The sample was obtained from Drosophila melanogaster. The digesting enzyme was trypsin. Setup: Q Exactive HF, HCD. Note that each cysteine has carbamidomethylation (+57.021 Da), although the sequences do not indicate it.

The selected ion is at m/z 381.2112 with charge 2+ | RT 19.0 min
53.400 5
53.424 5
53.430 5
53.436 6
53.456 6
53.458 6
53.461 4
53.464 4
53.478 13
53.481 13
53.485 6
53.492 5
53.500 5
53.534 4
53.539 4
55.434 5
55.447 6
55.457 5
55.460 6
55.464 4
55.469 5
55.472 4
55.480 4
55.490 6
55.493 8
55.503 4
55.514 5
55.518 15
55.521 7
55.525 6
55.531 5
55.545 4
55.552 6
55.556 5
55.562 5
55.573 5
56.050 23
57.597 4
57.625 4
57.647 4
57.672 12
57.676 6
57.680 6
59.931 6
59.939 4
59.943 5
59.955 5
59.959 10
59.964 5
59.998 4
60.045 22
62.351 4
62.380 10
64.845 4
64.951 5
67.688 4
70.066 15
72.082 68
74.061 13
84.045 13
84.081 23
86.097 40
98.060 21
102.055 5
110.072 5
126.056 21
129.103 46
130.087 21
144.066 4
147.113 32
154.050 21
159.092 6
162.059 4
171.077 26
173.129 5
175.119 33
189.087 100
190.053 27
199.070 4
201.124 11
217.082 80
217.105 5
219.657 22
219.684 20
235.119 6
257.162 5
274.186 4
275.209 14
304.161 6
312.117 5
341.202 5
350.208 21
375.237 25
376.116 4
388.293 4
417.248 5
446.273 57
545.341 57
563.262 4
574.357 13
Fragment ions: y(1)+ +R 175.119, y(2)+ +V 274.186, y(3)+ +T 375.237, y(4)+ +A 446.273, y(5)+ +V 545.341, b(2)+ +SE 217.082, y(2)-NH3+ 257.162, b(2)-H2O+ 199.070, a(1)+ 60.045, a(2)+ 189.087, immonium V 72.082, immonium T 74.061, immonium E-H2O 84.045, immonium E 102.055
Best candidate: SEVATVR
Reliability: near certain, 99%
Mods: none
Formula: C31H56N10O12
Calculated monoisotopic mass: 760.4079 Da
Matched intensity: 38%
Cleavages seen: 5 of 6
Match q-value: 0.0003
From protein: Uncharacterized protein, isoform D (Dmel\CG18304, M9PCE3)
Taxon: Drosophila melanogaster
Order not fixed by the main ion series: S1-E2